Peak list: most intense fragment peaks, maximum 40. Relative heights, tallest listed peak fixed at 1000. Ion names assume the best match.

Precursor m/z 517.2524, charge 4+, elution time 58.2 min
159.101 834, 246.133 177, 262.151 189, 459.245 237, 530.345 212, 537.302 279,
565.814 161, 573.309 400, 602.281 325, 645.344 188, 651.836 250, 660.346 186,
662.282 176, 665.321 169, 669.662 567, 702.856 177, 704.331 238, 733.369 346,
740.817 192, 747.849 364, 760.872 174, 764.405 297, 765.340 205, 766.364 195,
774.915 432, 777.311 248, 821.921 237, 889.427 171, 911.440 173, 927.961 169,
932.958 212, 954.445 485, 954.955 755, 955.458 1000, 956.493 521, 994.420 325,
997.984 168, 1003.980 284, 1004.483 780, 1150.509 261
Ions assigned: z1 = 159.101; z2 = 246.133; y2 = 262.151; z8++ = 459.245; z9++ = 537.302; z10++ = 565.814; z5 = 573.309; c6 = 602.281; z12++ = 651.836; z6 = 660.346; c13++ = 704.331; z13++ = 733.369; c14++ = 747.849; c7 = 765.340; c17++ = 911.440; c18++ = 954.955; c18++ M+1 = 955.458; c10 = 994.420; c11 = 1150.509
Suggested sequence: GESPVDYDGGRTRSDIVSR (prob. 99%)
Mods: none
Elemental formula: C84H136N28O33
Mass error: -0.9 ppm
Bonds covered: 9 of 18
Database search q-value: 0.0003
Source protein: Protein disulfide-isomerase A6 (Pdia6, Q922R8)
Residues: 246-264
Taxon: Mus musculus
Measured neutral mass: 2064.980 Da
Residues whose order the peaks leave open: G1-D6, D8-G9, T12-R13, D15-V17

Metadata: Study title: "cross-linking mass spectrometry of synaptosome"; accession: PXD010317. Organism: Mus musculus. Cross-linking mass spectrometry with the MS-cleavable cross-linker DSSO was used to map protein-protein interactions and complex architecture in synaptosome and microsome fractions from mouse hippocampus and cerebellum. Each preparation was fractionated by strong cation exchange and the later, higher-charged fractions were analysed by LC-MS. Synaptosomes/microsomes isolated by sucrose-gradient centrifugation, cross-linked with 1 mM DSSO, reduced, alkylated, Lys-C/trypsin digested, SCX fractionated; C18 reversed-phase LC on Orbitrap with CID-MS2-MS3-ETD-MS2 acquisition. Digestion was done with trypsin. For these measurements the instrument was LTQ Orbitrap Elite and fragmentation was done by ETD.